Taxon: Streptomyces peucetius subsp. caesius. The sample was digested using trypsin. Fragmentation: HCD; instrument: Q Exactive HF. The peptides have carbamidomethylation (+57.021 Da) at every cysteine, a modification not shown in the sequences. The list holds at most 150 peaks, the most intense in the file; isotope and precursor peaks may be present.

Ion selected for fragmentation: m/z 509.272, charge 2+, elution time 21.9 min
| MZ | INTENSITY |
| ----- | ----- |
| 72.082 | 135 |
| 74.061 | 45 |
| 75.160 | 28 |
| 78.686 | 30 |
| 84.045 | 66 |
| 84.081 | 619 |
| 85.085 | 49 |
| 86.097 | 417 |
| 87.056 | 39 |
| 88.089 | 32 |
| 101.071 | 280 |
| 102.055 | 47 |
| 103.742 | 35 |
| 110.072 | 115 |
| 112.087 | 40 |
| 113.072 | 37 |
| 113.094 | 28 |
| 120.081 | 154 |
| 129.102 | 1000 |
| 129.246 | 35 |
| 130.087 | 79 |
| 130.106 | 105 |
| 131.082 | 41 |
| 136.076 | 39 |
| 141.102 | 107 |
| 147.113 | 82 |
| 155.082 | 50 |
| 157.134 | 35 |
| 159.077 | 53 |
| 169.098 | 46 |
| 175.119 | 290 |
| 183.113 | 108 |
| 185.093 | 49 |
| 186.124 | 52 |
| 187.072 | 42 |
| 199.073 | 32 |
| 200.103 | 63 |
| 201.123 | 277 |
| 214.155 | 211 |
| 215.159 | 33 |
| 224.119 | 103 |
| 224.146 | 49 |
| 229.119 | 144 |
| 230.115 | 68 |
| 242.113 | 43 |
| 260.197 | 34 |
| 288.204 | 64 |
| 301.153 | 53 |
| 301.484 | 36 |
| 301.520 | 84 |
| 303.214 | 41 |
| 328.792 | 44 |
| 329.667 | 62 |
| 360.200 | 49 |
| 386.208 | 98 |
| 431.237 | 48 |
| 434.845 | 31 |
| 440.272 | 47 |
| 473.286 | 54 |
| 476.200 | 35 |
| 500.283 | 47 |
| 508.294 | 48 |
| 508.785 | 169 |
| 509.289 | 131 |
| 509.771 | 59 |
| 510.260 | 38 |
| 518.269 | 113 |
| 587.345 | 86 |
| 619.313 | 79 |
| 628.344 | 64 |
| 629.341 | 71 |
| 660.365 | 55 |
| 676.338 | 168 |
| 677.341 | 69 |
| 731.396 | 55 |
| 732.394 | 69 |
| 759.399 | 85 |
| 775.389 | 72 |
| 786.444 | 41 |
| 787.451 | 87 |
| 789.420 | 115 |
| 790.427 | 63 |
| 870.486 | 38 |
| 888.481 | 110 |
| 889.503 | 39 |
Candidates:
#1 EVLGTSAANR - 99%
Elemental formula: C41H72N14O16
Calculated mass: 1016.5251 Da
Matched intensity: 31%
Bonds covered: 7 of 9
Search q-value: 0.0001
Protein match: DNA topoisomerase (ATP-hydrolyzing) (OGH68_27810, A0ABY6IFD4)
Location: 394-403
Order not shown by the fragments: E1-V2, A8-N9
Peaks accounted for:
- imm L/I, 86.10
- y1, 175.12
- a2, 201.12
- y7, 676.34
- b2, 229.12
- imm V, 72.08
- y8, 789.42
- y5, 518.27
- y8-H2O²⁺, 386.21
- y6, 619.31
- y7 13C, 677.34
- int SAA, 230.12
- imm E-H2O, 84.05
- y8 13C, 790.43
- y7-H2O²⁺, 329.67
- y6-H2O²⁺, 301.15
- y3, 360.20
- y4, 431.24
- a1, 102.06
- imm T, 74.06
- imm R-NH3, 112.09
- imm N, 87.06
- y9-H2O, 870.49